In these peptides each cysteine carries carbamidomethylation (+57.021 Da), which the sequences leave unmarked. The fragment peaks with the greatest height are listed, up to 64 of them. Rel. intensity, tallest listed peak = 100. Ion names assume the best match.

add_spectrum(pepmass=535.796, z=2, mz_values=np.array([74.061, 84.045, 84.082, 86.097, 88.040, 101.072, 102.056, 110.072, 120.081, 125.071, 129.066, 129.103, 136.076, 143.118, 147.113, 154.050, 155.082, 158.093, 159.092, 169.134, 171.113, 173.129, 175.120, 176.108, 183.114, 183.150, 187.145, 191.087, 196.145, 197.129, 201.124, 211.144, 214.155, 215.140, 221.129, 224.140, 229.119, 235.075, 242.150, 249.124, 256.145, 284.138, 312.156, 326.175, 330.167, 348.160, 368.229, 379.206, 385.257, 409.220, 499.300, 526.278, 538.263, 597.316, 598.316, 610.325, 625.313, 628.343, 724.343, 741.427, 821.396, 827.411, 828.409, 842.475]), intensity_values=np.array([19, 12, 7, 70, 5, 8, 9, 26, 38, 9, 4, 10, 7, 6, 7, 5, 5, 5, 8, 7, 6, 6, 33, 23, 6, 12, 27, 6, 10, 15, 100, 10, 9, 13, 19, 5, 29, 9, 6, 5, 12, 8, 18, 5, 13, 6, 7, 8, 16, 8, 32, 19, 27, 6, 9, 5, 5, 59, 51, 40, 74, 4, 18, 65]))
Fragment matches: 175.12 = y1+ +R | 385.26 = y3+ +PI | 499.30 = y4+ +N | 628.34 = y5+ +E | 741.43 = y6+ +L | 842.48 = y7+ +T | 229.12 = b2+ +DL | 330.17 = b3+ +T | 158.09 = y1-NH3+ | 368.23 = y3-NH3+ | 312.16 = b3-H2O+ | 88.04 = a1+ | 201.12 = a2+ | 183.15 = internal-PI-CO | 187.15 = internal-LT-CO | 197.13 = internal-LT-H2O | 211.14 = internal-PI | 215.14 = internal-LT | 74.06 = imm(T) | 84.05 = imm(E-H2O) | 86.10 = imm(L/I) | 102.06 = imm(E)
Candidates, best first:
  DLTLENPIR - secure
Mods: none | Theoretical neutral mass: 1069.5768 Da | Share of listed intensity explained: 54% | Precursor neutral mass: 1069.577 Da

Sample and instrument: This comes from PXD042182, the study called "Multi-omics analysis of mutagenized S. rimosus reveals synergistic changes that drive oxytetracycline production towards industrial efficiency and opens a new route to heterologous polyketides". Source species: Streptomyces rimosus subsp. rimosus. Recorded for this sample: material: cells. Digestion: trypsin. Mass spectrometer: Q Exactive HF. Note that fragments of known charge are reported as if singly charged.